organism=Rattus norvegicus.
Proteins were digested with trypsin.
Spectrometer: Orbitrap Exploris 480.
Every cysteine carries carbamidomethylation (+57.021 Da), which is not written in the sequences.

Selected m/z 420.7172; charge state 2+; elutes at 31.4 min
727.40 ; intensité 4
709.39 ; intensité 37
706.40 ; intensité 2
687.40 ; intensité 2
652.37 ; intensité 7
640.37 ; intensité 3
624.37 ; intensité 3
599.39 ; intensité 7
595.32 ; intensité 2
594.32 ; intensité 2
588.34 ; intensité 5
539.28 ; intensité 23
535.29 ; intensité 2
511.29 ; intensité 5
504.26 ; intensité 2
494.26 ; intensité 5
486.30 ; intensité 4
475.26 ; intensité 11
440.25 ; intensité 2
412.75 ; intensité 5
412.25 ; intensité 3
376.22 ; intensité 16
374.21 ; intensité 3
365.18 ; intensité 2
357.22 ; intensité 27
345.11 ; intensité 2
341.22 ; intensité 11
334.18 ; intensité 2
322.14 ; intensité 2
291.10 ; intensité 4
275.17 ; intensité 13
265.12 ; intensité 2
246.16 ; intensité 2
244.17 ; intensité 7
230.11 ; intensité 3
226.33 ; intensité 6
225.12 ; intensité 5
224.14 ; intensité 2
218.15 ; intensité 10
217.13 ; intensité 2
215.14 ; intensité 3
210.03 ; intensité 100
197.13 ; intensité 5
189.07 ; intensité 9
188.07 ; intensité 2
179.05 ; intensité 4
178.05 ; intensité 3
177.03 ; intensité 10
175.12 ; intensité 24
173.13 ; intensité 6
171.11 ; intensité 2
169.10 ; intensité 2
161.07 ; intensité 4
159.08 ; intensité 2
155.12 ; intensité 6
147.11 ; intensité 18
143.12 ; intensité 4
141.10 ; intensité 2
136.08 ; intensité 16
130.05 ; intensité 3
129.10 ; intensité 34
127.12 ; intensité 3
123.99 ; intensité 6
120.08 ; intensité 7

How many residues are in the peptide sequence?
Residues: 8.

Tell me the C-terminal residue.
Lysine [K].

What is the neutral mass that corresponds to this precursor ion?
In daltons, 839.420, from (m/z − 1.00728) × 2.

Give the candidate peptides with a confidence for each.
MGIYTGAK
Chance of being right: 99%
Next best: n/a

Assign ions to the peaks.
129.10 -> y1-H2O+; 136.08 -> Y immonium; 147.11 -> y1+; 161.07 -> a2+; 189.07 -> b2+; 218.15 -> y2+; 230.11 -> TGA internal; 275.17 -> y3+; 322.14 -> YTG internal; 334.18 -> GIY internal; 376.22 -> y4+; 539.28 -> y5+; 652.37 -> y6+; 709.39 -> y7+

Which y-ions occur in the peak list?
y1, y2, y3, y4, y5, y6 and y7.

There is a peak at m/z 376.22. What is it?
The signal at m/z 376.22 corresponds to y4+, namely the last 4 residues (TGAK), charge 1+.

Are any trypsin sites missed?
None were missed.